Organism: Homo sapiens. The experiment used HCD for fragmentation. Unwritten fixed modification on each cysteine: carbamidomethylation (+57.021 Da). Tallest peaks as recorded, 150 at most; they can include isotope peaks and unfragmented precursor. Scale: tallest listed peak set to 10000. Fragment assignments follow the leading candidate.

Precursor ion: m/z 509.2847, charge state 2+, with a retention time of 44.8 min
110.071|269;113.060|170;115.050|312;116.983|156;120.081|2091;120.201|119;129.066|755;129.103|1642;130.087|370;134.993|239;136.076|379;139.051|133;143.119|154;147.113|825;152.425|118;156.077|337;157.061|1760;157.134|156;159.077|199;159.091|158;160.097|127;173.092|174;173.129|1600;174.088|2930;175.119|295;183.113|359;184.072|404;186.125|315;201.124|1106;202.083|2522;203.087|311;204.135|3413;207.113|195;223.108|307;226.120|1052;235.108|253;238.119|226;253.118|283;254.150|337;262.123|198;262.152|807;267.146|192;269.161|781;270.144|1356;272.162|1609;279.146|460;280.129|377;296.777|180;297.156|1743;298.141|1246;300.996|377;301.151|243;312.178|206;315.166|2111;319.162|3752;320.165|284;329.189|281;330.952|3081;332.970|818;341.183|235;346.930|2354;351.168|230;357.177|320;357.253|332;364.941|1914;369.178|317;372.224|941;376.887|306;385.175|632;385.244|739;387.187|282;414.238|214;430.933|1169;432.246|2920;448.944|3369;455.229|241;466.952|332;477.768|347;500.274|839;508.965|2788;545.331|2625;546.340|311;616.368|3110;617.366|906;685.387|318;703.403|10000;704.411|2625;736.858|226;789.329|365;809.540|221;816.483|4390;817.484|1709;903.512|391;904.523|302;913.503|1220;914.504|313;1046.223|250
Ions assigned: 147.113 y1 +K; 204.135 y2 +G; 319.162 y3 +D; 432.246 y4 +L; 545.331 y5 +L; 616.368 y6 +A; 703.403 y7 +S; 816.483 y8 +L; 903.512 y9 +S; 202.083 b2 +NS; 315.166 b3 +L; 129.103 y1-18; 130.087 y1-17; 186.125 y2-18; 301.151 y3-18; 414.238 y4-18; 685.387 y7-18; 184.072 b2-18; 297.156 b3-18; 298.141 b3-17; 385.175 b4-17; 455.229 b5-18; 174.088 a2; 500.274 p-18^2+; 159.077 SA internal; 173.129 SL-28 internal; 183.113 SL-18 internal; 201.124 SL internal; 254.150 LSA-18 internal; 272.162 LSA internal; 385.244 LSAL internal; 203.087 b2 iso1; 320.165 y3 iso1; 617.366 y6 iso1; 704.411 y7 iso1; 817.484 y8 iso1; 904.523 y9 iso1
Ranked matches:
1. NSLSALLDGK [firm]
Mods: none
Calculated monoisotopic mass: 1016.5502 Da
Mass error: +4.5 ppm
Share of listed intensity explained: 61%
Protein: Oxysterol-binding protein-related protein 5 (OSBPL5, Q9H0X9)
Protein positions: 509-518
Measured neutral mass: 1016.555 Da
Order taken from the database: none